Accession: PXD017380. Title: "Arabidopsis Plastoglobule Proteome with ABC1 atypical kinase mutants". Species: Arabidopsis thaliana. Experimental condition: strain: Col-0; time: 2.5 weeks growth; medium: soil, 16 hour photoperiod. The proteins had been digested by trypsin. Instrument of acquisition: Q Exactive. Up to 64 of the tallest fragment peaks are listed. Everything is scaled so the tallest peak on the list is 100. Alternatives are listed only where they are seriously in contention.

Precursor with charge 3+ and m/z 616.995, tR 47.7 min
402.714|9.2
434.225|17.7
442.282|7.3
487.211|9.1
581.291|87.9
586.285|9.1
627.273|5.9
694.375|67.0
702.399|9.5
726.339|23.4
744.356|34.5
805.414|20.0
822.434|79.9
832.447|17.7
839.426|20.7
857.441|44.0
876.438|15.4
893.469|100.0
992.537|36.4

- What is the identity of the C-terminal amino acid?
  Arginine, symbol R.

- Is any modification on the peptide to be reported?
  No.

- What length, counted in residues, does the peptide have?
  Peptide length = 16 residues.

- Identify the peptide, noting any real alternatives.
  TEQQVSALVAQIFQMR
ID confidence: 99%
Alternative assignments: none close

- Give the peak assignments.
  434.225,y3
581.291,y4
694.375,y5
822.434,y6
893.469,y7
992.537,y8
487.211,b4
586.285,b5
744.356,b7
857.441,b8
805.414,y6-NH3
876.438,y7-NH3
726.339,b7-H2O
839.426,b8-H2O

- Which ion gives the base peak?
  The peak at m/z 893.469 is the ion y7, which here means the last 7 residues (AQIFQMR), charge 1+.

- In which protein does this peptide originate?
  Signal recognition particle subunit SRP54, chloroplastic (FFC, P37107), residues 484 to 499 (not unique: other genes encoding it, 1).